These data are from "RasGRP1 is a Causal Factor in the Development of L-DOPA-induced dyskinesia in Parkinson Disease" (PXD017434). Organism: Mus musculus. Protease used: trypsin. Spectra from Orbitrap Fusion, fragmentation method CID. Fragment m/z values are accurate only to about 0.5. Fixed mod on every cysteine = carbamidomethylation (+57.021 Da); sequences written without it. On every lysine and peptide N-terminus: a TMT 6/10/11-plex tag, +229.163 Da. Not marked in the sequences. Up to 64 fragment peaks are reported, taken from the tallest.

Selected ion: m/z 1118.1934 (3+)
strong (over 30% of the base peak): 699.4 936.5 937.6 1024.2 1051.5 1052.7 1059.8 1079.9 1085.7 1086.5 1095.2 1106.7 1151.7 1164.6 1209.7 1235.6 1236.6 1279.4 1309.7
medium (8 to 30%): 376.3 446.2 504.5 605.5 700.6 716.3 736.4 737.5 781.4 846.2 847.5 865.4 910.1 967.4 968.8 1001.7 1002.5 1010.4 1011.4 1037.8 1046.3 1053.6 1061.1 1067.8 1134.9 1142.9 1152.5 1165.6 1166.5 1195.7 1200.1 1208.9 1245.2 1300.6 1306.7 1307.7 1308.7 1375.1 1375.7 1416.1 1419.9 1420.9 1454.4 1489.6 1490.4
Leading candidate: SEPSS[Phospho]PDHGSSAIEQDLAALDAEMTQK (55%); else SEPS[Phospho]SPDHGSSAIEQDLAALDAEMTQK (15%); else SEPSSPDHGSS[Phospho]AIEQDLAALDAEMTQK (15%); else SEPSSPDHGS[Phospho]SAIEQDLAALDAEMTQK (10%)
Annotated peaks (top candidate): y1 376.3, b2 446.2, b5-H3PO4 699.4, y4 736.4, y4+i 737.5, b13(2+) 781.4, b14(2+) 846.2, y5 865.4, b15(2+) 910.1, y6 936.5, y24(3+) 937.6, b16(2+) 967.4, b18-H3PO4(2+) 1010.4, b17(2+) 1024.2, b19-H3PO4(2+) 1046.3, y7 1051.5, b18(2+) 1059.8, prec-H3PO4(3+) 1085.7, b19(2+) 1095.2, b20(2+) 1151.7, y8 1164.6, y8+i 1165.6, b22-H3PO4(2+) 1195.7, b21-H2O(2+) 1200.1, y9 1235.6, y9+i 1236.6, y10 1306.7, y10+i 1307.7, b24(2+) 1375.1, b25-H2O(2+) 1416.1, y11 1419.9, y11+i 1420.9, y25(2+) 1454.4, b26(2+) 1489.6